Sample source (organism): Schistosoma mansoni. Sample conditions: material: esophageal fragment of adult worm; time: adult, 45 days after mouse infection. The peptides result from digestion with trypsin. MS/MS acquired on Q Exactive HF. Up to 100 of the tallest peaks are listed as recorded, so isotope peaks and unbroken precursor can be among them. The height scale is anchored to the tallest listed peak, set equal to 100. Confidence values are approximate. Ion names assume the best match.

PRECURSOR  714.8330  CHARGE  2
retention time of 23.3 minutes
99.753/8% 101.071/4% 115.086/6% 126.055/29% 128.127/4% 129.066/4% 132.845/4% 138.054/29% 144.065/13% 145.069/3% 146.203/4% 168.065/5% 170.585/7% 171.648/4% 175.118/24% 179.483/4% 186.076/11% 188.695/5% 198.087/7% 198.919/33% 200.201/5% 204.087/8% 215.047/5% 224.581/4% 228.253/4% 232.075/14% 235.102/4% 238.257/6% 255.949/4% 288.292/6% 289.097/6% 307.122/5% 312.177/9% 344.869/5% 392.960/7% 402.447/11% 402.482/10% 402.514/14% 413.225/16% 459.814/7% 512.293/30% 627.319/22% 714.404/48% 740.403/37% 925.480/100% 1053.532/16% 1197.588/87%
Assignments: 925.480 is y8 | 1197.588 is y11 | 740.403 is y6 | 512.293 is y4 | 175.118 is y1 | 627.319 is y5 | 1053.532 is y9 | 413.225 is y3 | 232.075 is b2 | 312.177 is y2 | 289.097 is b3 | 101.071 is imm. Q
Candidates, best first:
* AC[Carbamidomethyl]GSQGQLDVTHR, 99%
Formula: C56H93N21O21S
Monoisotopic mass: 1427.6576 Da
Mass error: -4.3 ppm
Bond coverage: 10 of 12
Residues the ladder does not order: A1-C2, G6-Q7